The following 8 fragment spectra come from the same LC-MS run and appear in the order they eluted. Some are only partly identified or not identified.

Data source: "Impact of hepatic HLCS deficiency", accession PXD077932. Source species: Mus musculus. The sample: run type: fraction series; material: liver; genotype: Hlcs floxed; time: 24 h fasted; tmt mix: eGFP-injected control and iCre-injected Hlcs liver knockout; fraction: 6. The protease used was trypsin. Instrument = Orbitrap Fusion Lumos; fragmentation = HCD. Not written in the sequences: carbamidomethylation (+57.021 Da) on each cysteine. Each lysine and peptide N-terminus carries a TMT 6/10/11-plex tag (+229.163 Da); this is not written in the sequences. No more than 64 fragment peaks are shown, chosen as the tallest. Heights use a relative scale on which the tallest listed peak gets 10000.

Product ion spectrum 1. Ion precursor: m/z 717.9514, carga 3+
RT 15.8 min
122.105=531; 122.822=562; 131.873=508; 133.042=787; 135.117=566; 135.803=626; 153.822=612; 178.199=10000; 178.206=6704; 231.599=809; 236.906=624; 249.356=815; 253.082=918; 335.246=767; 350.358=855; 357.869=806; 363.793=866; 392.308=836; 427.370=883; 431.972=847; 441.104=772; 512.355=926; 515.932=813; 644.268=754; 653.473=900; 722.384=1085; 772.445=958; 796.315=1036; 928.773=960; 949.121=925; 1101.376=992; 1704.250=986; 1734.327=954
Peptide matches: none found

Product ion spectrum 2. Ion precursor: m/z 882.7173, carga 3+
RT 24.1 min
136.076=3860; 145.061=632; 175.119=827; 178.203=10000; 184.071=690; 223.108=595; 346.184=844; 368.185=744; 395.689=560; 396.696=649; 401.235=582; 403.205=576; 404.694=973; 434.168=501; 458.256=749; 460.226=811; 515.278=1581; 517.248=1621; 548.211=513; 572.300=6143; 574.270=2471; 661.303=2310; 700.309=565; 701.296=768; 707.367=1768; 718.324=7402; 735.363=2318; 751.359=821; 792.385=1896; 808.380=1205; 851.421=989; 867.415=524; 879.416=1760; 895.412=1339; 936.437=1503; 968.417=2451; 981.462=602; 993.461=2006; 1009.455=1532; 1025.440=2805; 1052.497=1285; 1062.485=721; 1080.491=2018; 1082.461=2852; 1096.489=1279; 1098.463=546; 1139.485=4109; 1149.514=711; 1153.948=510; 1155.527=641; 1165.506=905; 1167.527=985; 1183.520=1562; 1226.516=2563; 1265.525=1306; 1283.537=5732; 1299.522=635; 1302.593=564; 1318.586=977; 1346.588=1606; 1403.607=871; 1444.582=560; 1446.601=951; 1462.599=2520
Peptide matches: unknown

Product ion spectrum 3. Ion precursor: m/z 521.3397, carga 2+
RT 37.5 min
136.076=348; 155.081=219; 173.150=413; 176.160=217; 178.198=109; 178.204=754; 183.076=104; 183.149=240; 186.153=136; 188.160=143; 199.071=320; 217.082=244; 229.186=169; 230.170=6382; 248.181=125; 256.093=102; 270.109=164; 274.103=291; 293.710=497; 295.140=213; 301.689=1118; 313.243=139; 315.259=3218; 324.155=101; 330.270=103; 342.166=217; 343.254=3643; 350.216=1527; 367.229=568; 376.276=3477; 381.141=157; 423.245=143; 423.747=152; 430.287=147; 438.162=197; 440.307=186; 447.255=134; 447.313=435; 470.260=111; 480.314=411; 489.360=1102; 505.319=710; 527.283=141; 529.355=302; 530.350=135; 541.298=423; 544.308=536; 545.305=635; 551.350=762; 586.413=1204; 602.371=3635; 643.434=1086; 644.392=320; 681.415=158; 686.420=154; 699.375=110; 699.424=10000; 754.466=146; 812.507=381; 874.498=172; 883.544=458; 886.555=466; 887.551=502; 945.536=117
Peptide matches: no confident match

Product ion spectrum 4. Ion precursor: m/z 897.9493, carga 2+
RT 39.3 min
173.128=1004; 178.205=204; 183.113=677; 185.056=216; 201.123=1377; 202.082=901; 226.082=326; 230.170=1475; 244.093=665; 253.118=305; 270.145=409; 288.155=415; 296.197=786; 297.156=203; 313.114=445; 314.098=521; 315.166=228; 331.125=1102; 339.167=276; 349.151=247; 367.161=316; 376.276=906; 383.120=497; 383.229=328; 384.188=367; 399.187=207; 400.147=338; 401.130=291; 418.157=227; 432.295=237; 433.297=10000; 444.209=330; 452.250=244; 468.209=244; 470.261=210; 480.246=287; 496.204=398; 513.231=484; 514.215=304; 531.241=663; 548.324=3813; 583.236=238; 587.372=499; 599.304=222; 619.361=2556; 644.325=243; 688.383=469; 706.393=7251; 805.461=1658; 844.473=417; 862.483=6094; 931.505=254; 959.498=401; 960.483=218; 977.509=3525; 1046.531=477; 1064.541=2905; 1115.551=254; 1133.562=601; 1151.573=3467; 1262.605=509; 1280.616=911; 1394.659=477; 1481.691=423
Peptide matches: no confident match

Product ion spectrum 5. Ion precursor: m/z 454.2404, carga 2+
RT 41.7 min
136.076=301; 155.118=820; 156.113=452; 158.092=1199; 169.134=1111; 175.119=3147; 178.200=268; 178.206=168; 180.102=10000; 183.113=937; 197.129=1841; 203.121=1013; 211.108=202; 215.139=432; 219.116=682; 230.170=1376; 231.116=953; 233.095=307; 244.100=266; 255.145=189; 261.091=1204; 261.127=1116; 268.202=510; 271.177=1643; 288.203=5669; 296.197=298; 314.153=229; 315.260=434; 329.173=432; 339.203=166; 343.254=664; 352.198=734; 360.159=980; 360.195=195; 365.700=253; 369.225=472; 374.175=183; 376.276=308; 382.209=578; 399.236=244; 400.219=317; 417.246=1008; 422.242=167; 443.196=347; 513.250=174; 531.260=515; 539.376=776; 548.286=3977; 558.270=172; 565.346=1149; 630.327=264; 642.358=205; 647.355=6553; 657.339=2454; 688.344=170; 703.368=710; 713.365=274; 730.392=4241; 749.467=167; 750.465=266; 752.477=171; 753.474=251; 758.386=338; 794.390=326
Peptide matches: unidentified

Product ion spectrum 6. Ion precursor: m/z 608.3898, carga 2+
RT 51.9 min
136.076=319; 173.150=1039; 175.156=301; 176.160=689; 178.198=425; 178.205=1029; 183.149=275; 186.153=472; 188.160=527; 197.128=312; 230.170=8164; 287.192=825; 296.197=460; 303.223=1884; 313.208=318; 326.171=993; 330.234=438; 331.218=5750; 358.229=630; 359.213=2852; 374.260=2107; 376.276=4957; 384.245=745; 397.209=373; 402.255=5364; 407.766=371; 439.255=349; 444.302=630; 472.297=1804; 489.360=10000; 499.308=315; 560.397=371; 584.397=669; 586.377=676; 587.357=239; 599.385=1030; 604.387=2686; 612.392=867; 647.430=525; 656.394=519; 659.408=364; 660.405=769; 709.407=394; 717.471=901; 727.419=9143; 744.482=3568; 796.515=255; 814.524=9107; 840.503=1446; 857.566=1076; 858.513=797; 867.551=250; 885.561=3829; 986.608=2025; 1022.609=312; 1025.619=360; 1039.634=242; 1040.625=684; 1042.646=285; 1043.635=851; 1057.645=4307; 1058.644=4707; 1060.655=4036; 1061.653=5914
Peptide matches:
- TAPLDLK [0.90]
Peak labels: tag ion (230.170); a1+ (303.223); internal PLD (326.171); b1+ (331.218); a2+ (374.260); y1+ (376.276); b2-H2O+ (384.245); internal APLD (397.209); b2+ (402.255); y5++ (407.766); internal PLDL (439.255); y2+ (489.360); b3+ (499.308); a4+ (584.397); y3-H2O+ (586.377); y3-NH3+ (587.357); parent-H2O++ (599.385); y3+ (604.387); b4+ (612.392); b5-H2O+ (709.407); y4+ (717.471); b5+ (727.419); y5-H2O+ (796.515); y5+ (814.524); b6+ (840.503); y6-H2O+ (867.551); y6+ (885.561)

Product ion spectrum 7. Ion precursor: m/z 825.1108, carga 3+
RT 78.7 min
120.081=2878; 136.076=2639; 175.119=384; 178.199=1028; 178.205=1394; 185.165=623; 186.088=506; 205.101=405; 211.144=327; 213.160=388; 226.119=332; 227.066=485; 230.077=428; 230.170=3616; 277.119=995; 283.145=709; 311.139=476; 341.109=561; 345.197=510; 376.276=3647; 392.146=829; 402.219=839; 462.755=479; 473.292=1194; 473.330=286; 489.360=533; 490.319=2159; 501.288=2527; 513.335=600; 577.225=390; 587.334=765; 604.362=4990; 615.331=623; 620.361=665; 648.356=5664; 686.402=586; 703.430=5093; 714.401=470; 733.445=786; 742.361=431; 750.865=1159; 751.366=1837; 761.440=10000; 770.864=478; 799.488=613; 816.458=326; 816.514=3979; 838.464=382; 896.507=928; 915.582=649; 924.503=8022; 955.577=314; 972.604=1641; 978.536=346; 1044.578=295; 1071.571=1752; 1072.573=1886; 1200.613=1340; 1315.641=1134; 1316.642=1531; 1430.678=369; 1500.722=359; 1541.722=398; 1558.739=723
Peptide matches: unassigned
Some peaks fit a peptide that may have been co-isolated: DGVFLYFEDNAGVIVNNK [z=3] - y1+ (376.276); b2+ (402.219); y2+ (490.319); b3+ (501.288); y3+ (604.362); b4+ (648.356); y4+ (703.430); b5+ (761.440); y5+ (816.514); y6+ (915.582); b6+ (924.503); y7+ (972.604); b7+ (1071.571); b8+ (1200.613); b9+ (1315.641); b11+ (1500.722)

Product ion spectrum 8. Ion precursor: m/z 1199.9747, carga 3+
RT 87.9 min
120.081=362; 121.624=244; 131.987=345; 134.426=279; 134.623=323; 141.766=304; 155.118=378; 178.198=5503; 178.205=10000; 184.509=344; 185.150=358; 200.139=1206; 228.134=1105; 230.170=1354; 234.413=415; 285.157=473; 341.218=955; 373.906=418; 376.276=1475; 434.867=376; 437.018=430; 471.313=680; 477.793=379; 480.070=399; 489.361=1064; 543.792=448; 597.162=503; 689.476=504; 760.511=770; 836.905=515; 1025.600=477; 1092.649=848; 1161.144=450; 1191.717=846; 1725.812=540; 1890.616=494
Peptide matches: none found